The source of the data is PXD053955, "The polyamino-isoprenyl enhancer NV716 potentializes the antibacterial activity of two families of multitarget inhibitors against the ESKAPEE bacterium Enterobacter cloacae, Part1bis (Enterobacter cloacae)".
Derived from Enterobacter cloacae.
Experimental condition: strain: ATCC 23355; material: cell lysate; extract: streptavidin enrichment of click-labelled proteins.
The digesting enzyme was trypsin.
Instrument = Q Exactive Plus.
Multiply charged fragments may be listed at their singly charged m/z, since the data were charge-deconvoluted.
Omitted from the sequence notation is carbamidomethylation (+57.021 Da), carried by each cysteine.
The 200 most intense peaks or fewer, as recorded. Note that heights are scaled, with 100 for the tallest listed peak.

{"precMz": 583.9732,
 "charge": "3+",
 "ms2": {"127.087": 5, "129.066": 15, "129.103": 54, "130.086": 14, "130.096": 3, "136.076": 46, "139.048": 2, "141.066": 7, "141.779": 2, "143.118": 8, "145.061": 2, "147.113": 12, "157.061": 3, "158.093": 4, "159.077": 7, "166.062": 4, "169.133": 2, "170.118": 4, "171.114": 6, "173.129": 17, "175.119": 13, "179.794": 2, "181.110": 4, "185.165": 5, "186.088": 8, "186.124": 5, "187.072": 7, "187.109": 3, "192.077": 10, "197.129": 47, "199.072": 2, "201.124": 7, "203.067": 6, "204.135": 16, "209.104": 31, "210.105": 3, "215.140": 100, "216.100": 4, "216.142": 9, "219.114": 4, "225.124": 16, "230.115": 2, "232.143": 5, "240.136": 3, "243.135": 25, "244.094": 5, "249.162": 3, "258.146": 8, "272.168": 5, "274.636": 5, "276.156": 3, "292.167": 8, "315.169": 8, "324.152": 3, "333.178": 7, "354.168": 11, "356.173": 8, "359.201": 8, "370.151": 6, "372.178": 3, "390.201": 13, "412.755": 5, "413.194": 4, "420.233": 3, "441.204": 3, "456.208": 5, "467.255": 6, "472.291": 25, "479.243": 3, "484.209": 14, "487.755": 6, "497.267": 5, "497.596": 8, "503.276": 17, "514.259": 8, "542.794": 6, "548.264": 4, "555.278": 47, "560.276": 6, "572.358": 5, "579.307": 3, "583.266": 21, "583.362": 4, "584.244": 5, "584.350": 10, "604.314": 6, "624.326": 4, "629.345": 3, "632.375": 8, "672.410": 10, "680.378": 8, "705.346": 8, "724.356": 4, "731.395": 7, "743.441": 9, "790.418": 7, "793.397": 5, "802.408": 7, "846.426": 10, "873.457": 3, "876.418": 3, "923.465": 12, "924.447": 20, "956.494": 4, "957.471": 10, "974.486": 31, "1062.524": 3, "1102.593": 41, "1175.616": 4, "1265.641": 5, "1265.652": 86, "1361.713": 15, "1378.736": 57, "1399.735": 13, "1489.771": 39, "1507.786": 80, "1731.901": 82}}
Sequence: EIEIYKQELRDEGK - 0.99
Monoisotopic mass: 1748.8945 Da; Precursor mass error: +1.9 ppm; Backbone bonds with an ion: 11 of 13; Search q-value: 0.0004; Precursor neutral mass: 1748.898 Da; Order taken from the database: E1-I2, R10-D11
Assignments:
m/z 147.113: y1
m/z 204.135: y2
m/z 333.178: y3
m/z 604.314: y5
m/z 359.201: y6++
m/z 846.426: y7
m/z 974.486: y8
m/z 487.755: y8++
m/z 1102.593: y9
m/z 1265.652: y10
m/z 1378.736: y11
m/z 1507.786: y12
m/z 243.135: b2
m/z 372.178: b3
m/z 802.408: b13++
m/z 129.103: y1-H2O
m/z 130.086: y1-NH3
m/z 186.124: y2-H2O
m/z 187.109: y2-NH3
m/z 315.169: y3-H2O
m/z 956.494: y8-H2O
m/z 957.471: y8-NH3
m/z 479.243: y8-NH3++
m/z 542.794: y9-H2O++
m/z 624.326: y10-H2O++
m/z 1361.713: y11-NH3
m/z 1489.771: y12-H2O
m/z 225.124: b2-H2O
m/z 354.168: b3-H2O
m/z 467.255: b4-H2O
m/z 1399.735: b11-H2O
m/z 793.397: b13-H2O++
m/z 215.140: a2
m/z 159.077: int EG-CO
m/z 187.072: int EG
m/z 292.167: int YK
m/z 136.076: immonium Y
m/z 216.142: a2 isotope